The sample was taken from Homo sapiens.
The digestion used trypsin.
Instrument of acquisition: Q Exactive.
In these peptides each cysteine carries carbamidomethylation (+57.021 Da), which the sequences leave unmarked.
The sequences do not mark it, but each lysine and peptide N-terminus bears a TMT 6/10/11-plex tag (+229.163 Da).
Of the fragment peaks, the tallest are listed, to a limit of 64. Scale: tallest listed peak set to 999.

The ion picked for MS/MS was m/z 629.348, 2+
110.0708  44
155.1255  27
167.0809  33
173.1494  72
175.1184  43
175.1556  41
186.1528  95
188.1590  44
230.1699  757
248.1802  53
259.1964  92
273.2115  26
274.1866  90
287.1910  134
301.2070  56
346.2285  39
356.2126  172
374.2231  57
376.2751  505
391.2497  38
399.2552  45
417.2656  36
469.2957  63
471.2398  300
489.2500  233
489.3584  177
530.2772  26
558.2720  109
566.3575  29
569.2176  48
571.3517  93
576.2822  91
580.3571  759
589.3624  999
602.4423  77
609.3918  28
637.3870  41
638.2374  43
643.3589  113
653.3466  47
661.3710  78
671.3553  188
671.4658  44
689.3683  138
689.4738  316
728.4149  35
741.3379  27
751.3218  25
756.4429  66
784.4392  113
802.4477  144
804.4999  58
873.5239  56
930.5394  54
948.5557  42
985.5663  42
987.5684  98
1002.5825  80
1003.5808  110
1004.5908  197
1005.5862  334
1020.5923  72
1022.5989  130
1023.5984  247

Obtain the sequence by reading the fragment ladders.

Precursor (2+) at m/z 629.348: neutral mass 1256.681 Da.

y ions read from the C-terminal end; the starting point is water plus a proton (19.018):
y1 376.2751: +357.2573 = K(+229.16)
y2 489.3584: +113.0833 = L/I
y3 602.4423: +113.0839 = L/I
y4 689.4738: +87.0315 = S
y5 804.4999: +115.0261 = D
Gap between the last y ion and the whole peptide (MH+): 453.19 = a gap of unknown composition

b-ion series, N-terminus onward, starting at 1.007 (a proton):
b1 287.1910: +286.1837 = G with the terminal +229.16
b? 569.2176: +282.0266 = a gap of unknown composition

Given the precursor mass, the b ion at 287.1910 and the y ion at 804.4999 break bonds that are 167.01 apart: S(+79.97)

This spectrum was matched to GS(+79.97)DSLIK, which has a computed mass of 1256.678 Da. Caveat: nothing in these steps tells L from I.

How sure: secure, 99%
Ions assigned: y1 376.2751; y2 489.3584; y3 602.4423; y4 689.4738; y5 804.4999; b1 287.1910; b3 569.2176; y4-18 671.4658; y6-98 873.5239; b2-98 356.2126; b3-98 471.2398; b4-98 558.2720; b4-18 638.2374; b5-98 671.3553; b5-18 751.3218; b6-98 784.4392; a1 259.1964; parent-98^2 580.3571; intact tag 230.1699